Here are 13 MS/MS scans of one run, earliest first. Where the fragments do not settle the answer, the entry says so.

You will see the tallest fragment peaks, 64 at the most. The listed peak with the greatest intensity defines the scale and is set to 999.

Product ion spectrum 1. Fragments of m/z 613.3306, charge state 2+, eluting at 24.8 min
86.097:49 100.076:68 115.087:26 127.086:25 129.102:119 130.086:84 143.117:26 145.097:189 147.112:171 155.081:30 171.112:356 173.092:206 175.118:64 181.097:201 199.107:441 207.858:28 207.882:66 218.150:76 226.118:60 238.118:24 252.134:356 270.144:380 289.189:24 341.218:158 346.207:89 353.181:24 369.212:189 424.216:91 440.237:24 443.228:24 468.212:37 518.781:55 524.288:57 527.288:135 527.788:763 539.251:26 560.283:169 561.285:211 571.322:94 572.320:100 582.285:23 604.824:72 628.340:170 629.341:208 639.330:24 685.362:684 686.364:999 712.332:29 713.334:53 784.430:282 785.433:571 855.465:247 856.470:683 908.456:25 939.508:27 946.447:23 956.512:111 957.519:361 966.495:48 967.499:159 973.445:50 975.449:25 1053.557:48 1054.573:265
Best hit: ATPTAVGGPQGAAK
P(correct): 99%
Molecular formula: C52H88N16O18; Precursor error: +0.3 ppm
Fragment annotation: {"y1": 147.112, "y2": 218.150, "y3": 289.189, "y4": 346.207, "y6": 571.322, "y7": 628.340, "y8": 685.362, "y9": 784.430, "y10": 855.465, "y11": 956.512, "y12": 1053.557, "y12^2+": 527.288, "b2": 173.092, "b3": 270.144, "y1-18": 129.102, "y1-17": 130.086, "b2-18": 155.081, "b3-18": 252.134, "b4-18": 353.181, "b5-18": 424.216, "a2": 145.097, "internal PTAV": 369.212}

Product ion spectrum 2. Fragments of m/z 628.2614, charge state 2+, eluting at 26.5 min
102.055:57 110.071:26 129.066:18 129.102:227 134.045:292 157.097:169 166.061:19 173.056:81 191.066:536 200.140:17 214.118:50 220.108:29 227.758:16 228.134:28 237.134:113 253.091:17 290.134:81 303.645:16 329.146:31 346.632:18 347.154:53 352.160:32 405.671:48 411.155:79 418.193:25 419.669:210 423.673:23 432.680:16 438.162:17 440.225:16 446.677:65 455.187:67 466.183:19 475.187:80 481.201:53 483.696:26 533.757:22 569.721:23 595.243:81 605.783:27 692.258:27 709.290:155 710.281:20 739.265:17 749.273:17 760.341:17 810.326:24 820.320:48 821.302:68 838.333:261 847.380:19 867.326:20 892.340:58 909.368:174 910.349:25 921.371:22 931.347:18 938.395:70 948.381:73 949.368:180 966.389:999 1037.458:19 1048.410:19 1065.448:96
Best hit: VHDENNEAGVGD
P(correct): 99%
Molecular formula: C49H74N16O23; Precursor error: -2.4 ppm
Fragment annotation: {"y1": 134.045, "y2": 191.066, "y3": 290.134, "y4": 347.154, "y5": 418.193, "b2": 237.134, "b3": 352.160, "b4": 481.201, "b5": 595.243, "b6": 709.290, "b7": 838.333, "b7^2+": 419.669, "b8": 909.368, "b8^2+": 455.187, "b9": 966.389, "b9^2+": 483.696, "b10": 1065.448, "y2-18": 173.056, "y4-18": 329.146, "y11-18^2+": 569.721, "b6-17": 692.258, "b6-17^2+": 346.632, "b7-18": 820.320, "b7-17": 821.302, "b7-17^2+": 411.155, "b8-17": 892.340, "b8-17^2+": 446.677, "b9-18": 948.381, "b9-17": 949.368, "b9-17^2+": 475.187, "a9": 938.395, "a10": 1037.458, "internal AG": 129.066, "internal GV-28": 129.102, "internal GV": 157.097, "internal GVG": 214.118, "internal AGV": 228.134, "internal HD": 253.091, "imm E": 102.055, "imm H": 110.071}

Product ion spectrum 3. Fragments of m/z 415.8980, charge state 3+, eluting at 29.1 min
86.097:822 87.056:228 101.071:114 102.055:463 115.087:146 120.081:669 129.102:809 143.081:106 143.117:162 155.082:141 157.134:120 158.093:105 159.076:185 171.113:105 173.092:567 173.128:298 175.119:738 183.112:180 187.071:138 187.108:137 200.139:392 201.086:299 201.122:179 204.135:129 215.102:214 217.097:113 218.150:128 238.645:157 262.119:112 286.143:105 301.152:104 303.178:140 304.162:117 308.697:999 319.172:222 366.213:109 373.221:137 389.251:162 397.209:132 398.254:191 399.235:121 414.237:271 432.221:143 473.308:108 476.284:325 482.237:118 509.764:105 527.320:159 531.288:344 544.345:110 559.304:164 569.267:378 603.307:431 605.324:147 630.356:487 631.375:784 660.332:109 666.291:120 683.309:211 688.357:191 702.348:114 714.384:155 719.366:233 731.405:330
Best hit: KVDALNESGKK[Carbamidomethyl]
P(correct): 75%
Fragment annotation: {"y1": 204.135, "y3": 389.251, "y4": 476.284, "y4^2+": 238.645, "y5": 605.324, "y6": 719.366, "y9^2+": 509.764, "y10^2+": 559.304, "b4": 414.237, "b5": 527.320, "y1-17": 187.108, "y6-17": 702.348, "b4-17": 397.209, "imm L/I": 86.097, "imm N": 87.056, "imm E": 102.055}

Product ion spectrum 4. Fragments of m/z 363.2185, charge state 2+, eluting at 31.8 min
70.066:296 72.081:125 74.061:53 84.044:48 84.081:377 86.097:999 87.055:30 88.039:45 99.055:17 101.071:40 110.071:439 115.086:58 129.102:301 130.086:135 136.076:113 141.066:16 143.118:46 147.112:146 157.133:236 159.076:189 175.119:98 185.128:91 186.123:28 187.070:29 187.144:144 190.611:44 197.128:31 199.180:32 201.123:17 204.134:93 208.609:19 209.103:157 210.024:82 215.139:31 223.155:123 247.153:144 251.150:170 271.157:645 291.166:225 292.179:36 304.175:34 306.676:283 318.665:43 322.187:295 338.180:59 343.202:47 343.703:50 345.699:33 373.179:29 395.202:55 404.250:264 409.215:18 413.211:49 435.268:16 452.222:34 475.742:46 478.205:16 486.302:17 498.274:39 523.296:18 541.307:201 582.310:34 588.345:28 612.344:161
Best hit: LAHISGK
P(correct): 99%
Molecular formula: C32H56N10O9; Precursor error: -1.0 ppm
Fragment annotation: {"y1": 147.112, "y2": 204.134, "y3": 291.166, "y4": 404.250, "y5": 541.307, "y5^2+": 271.157, "y6": 612.344, "y6^2+": 306.676, "b2": 185.128, "b3": 322.187, "b4": 435.268, "y1-18": 129.102, "y1-17": 130.086, "y2-18": 186.123, "y5-18": 523.296, "b3-18": 304.175, "a2": 157.133, "internal IS": 201.123, "internal AH": 209.103, "internal HI-28": 223.155, "internal HI": 251.150, "internal HIS": 338.180, "internal HISG": 395.202, "internal AHIS": 409.215, "imm K-17": 84.081, "imm L/I": 86.097, "imm H": 110.071}

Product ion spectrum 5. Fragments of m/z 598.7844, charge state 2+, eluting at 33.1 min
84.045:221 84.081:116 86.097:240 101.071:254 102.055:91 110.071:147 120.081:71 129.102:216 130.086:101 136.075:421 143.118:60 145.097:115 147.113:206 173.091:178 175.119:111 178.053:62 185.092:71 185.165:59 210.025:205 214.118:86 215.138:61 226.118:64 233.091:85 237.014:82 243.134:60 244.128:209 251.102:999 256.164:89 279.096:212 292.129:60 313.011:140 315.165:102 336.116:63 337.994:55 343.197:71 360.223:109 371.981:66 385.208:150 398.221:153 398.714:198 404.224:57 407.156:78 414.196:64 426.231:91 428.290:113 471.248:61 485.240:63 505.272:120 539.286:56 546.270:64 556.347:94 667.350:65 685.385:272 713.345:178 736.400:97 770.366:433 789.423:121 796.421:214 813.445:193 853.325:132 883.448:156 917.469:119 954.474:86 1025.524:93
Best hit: YDGAGNITGTAR isolated at M+1
P(correct): 60%
Fragment annotation: {"y1": 175.119, "y4": 404.224, "y5": 505.272, "y8": 789.423, "y10": 917.469, "b2": 279.096, "b3": 336.116, "b4": 407.156, "a2": 251.102, "imm L/I": 86.097, "imm Y": 136.075}

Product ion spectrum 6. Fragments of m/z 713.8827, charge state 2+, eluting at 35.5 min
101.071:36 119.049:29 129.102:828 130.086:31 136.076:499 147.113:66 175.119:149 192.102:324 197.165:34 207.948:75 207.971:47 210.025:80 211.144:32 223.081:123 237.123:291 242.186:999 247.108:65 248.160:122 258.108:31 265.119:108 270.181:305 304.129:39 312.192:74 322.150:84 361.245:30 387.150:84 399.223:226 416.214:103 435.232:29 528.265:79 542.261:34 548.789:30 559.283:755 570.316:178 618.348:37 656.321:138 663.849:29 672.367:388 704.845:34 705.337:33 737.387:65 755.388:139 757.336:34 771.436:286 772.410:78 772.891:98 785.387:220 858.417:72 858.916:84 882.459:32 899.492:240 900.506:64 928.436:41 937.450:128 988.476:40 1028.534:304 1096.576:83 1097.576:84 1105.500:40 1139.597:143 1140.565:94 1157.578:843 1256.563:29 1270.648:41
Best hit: [Carbamidomethyl]-VIEEQVIPASER
P(correct): 70%
Fragment annotation: {"y1": 175.119, "y5": 559.283, "y6": 672.367, "y7": 771.436, "y8": 899.492, "y9": 1028.534, "y10": 1157.578, "b2": 270.181, "b3": 399.223, "b4": 528.265, "b5": 656.321, "b6": 755.388, "y5-17": 542.261, "y8-17": 882.459, "b6-18": 737.387, "a1": 129.102, "a2": 242.186, "internal IP": 211.144, "internal EQ": 258.108, "internal EEQ": 387.150, "imm Q": 101.071}

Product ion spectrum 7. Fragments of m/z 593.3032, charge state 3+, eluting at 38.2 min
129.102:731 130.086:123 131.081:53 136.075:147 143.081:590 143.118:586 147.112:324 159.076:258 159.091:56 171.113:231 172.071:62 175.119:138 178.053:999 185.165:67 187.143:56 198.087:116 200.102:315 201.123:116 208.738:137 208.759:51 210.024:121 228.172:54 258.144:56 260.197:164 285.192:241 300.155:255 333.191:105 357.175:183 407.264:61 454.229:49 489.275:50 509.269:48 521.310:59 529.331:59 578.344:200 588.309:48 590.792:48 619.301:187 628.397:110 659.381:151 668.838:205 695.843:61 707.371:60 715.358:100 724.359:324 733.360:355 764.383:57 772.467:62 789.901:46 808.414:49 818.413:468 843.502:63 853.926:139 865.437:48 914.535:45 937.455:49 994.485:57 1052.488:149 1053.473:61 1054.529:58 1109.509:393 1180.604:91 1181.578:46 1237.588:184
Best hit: AAGIEVKD[Carbamidomethyl]ETDANFLK
P(correct): 30%
Lower-ranked matches: AAGIEVKDE[Carbamidomethyl]TDANFLK (prob. 25%); AAGIEVKDETD[Carbamidomethyl]ANFLK (prob. 10%)
The doubt is over which residue is modified.
Fragment annotation, assuming the first: {"y1": 147.112, "y2": 260.197, "y3": 407.264, "y4": 521.310, "y6": 707.371, "y7": 808.414, "y8": 937.455, "y9": 1109.509, "y10": 1237.588, "y10^2+": 619.301, "y11^2+": 668.838, "y12^2+": 733.360, "y13^2+": 789.901, "y14^2+": 818.413, "y15^2+": 853.926, "b2": 143.081, "b3": 200.102, "y1-18": 129.102, "y1-17": 130.086, "y12-18^2+": 724.359, "internal GIE": 300.155}

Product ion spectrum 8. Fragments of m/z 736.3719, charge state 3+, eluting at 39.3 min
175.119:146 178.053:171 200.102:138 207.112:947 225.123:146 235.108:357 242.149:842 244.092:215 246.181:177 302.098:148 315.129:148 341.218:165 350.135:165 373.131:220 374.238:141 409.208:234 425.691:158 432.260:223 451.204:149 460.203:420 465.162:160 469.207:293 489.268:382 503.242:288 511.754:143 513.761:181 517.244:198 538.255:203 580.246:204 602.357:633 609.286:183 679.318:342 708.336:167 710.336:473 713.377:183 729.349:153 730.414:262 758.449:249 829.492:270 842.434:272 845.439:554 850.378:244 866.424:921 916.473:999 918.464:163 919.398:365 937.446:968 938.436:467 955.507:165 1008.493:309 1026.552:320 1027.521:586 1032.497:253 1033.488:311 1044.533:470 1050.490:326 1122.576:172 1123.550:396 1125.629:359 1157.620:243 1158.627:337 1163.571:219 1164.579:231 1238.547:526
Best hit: AQGH[Carbamidomethyl]EVGNSLLQADQLDQVK
P(correct): 70%
Fragment annotation: {"y2": 246.181, "y3": 374.238, "y4": 489.268, "y5": 602.357, "y6": 730.414, "y7": 845.439, "y8": 916.473, "y9": 1044.533, "y10": 1157.620, "b2": 200.102, "b4": 451.204, "b5": 580.246, "b6": 679.318, "b8": 850.378, "b8^2+": 425.691, "b9^2+": 469.207, "b10": 1050.490, "b11": 1163.571, "y6-17": 713.377, "y9-17": 1027.521, "y9-18^2+": 513.761, "b9-18": 919.398, "b9-18^2+": 460.203, "b10-18": 1032.497, "b10-17": 1033.488, "b10-17^2+": 517.244, "internal LQ": 242.149, "internal DQ": 244.092, "internal QAD": 315.129, "y10 13C": 1158.627, "b11 13C": 1164.579}

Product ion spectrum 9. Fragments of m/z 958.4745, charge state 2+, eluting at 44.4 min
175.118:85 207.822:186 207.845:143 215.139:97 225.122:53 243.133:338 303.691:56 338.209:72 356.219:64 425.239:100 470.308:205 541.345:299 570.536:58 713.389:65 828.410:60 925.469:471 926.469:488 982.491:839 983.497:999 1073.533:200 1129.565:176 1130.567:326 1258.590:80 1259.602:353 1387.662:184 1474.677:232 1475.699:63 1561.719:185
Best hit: ELLSSQEFPGDD[Carbamidomethyl]APVVR
P(correct): 70%
Fragment annotation: {"y1": 175.118, "y4": 470.308, "y5": 541.345, "y6": 713.389, "y7": 828.410, "y9": 982.491, "y10": 1129.565, "y11": 1258.590, "b2": 243.133, "b3": 356.219, "b2-18": 225.122, "b3-18": 338.209, "b4-18": 425.239, "a2": 215.139, "y9 13C": 983.497}

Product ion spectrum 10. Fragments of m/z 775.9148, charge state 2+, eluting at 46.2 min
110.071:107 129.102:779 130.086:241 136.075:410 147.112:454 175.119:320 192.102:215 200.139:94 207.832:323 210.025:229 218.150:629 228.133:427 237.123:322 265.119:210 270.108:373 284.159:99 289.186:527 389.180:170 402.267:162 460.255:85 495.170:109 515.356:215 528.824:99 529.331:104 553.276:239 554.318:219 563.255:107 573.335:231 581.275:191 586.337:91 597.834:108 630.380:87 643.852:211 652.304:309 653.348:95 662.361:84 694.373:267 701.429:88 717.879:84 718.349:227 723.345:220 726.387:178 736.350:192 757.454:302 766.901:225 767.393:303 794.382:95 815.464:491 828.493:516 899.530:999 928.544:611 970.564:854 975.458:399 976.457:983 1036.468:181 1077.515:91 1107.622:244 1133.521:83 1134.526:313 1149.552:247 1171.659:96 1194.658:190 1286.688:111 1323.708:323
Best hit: VQESHAAAAILGVER
P(correct): 99%
Molecular formula: C66H111N21O22; Precursor error: -4.0 ppm
Fragment annotation: {"y1": 175.119, "y4": 460.255, "y5": 573.335, "y7": 757.454, "y8": 828.493, "y9": 899.530, "y10": 970.564, "y11": 1107.622, "y11^2+": 554.318, "y12": 1194.658, "y12^2+": 597.834, "y13": 1323.708, "y13^2+": 662.361, "y14^2+": 726.387, "b2": 228.133, "b5": 581.275, "b6": 652.304, "b7": 723.345, "b8": 794.382, "y13-18^2+": 653.348, "y14-17^2+": 717.879, "b5-18": 563.255, "b8-17^2+": 389.180, "a2": 200.139, "a5": 553.276, "precursor-18^2+": 766.901, "precursor-17^2+": 767.393, "imm H": 110.071}
Probably mixed in: YTDDKLNADLLAAK [z=2] - y1 147.112, y2 218.150, b2 265.119, y3 289.186, b4 495.170, y5 515.356, y6 630.380, b6 736.350, y8 815.464, y9 928.544, y12 1286.688

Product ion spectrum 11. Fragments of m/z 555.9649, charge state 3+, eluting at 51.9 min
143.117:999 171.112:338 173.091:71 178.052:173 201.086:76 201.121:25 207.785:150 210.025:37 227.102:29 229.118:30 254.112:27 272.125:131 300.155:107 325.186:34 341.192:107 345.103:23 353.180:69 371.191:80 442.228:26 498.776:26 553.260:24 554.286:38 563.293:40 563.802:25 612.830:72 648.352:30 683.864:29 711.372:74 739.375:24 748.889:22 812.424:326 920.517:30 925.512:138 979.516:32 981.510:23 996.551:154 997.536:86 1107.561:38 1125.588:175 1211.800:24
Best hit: GIEAAVEAITEQLH[Carbamidomethyl]K
P(correct): 75%
Fragment annotation: {"y2": 341.192, "y5": 711.372, "y6": 812.424, "y7": 925.512, "y8": 996.551, "y8^2+": 498.776, "y9": 1125.588, "y9^2+": 563.293, "y10^2+": 612.830, "y11^2+": 648.352, "y12^2+": 683.864, "b2": 171.112, "b3": 300.155, "b4": 371.191, "b5": 442.228, "y8-17": 979.516, "y9-18^2+": 554.286, "b4-18": 353.180, "a2": 143.117, "internal EA-28": 173.091, "internal EA": 201.086, "internal VE-28": 201.121, "internal VE": 229.118, "internal EAA-18": 254.112, "internal EAA": 272.125}

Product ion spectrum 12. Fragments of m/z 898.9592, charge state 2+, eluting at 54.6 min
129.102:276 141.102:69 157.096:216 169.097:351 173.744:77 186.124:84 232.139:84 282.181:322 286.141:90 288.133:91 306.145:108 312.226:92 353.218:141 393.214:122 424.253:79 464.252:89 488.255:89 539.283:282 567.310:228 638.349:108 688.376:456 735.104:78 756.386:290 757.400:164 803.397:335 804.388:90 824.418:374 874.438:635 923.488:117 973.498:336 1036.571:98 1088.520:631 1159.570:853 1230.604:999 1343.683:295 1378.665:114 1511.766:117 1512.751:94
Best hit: GVEPALAADVADSLQQGR
P(correct): 99%
Molecular formula: C75H125N23O28; Precursor error: -1.4 ppm
Fragment annotation: {"y2": 232.139, "y4": 488.255, "y6": 688.376, "y7": 803.397, "y8": 874.438, "y9": 973.498, "y10": 1088.520, "y11": 1159.570, "y12": 1230.604, "y13": 1343.683, "y15": 1511.766, "y15^2+": 756.386, "b2": 157.096, "b3": 286.141, "b6": 567.310, "b7": 638.349, "b9": 824.418, "b10": 923.488, "a2": 129.102, "internal PA-28": 141.102, "internal PA": 169.097, "internal PAL": 282.181, "internal PALA": 353.218, "internal PALAA": 424.253, "internal PALAAD": 539.283}

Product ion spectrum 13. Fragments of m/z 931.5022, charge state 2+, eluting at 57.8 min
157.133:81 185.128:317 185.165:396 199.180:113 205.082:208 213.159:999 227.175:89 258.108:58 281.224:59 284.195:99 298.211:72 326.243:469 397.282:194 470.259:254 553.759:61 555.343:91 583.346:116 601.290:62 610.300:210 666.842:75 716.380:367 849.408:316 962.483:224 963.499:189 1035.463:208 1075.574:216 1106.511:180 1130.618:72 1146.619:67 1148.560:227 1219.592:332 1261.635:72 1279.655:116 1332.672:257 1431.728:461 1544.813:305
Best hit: VLLAGEPELHATAEIIAD
P(correct): 90%
Molecular formula: C83H136N20O28; Precursor error: +3.5 ppm
Fragment annotation: {"y2": 205.082, "y12": 1279.655, "b2": 213.159, "b3": 326.243, "b4": 397.282, "b6": 583.346, "b11": 1130.618, "b14": 1431.728, "b14^2+": 716.380, "b15": 1544.813, "y12-18": 1261.635, "a2": 185.165, "internal LA-28": 157.133, "internal LA": 185.128, "internal LL-28": 199.180, "internal LL": 227.175, "internal AGE": 258.108, "internal LLA": 298.211}

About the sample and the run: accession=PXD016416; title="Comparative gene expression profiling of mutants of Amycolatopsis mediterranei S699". Sample source (organism): Amycolatopsis mediterranei S699. Digested with trypsin. Measurements were performed with Q Exactive as the instrument.